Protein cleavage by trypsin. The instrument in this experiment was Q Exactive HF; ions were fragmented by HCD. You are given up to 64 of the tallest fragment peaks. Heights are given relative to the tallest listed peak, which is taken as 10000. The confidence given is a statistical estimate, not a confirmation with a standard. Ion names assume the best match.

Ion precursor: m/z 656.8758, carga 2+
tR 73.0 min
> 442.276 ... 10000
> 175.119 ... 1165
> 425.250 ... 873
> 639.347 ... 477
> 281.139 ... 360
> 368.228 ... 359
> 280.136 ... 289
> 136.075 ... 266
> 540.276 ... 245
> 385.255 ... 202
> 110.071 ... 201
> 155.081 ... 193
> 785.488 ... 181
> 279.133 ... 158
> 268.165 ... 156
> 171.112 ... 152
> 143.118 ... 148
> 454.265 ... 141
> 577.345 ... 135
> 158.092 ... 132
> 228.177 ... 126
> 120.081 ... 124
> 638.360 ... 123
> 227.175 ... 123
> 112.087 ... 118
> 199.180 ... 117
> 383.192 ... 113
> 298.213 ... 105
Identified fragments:
175.119  y1+
785.488  y7+
171.112  b2+
158.092  y1-NH3+
143.118  a2+
112.087  imm(R-NH3)
Proposed peptide: VAEEVAELLLAR 90%
Formula: C58H101N15O19
Calculated mass: 1311.7398 Da
Mass error: -2.1 ppm
Intensity explained: 11%
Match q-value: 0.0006
Stretches of unproven order: V1-A2, E3-V5, A6-A11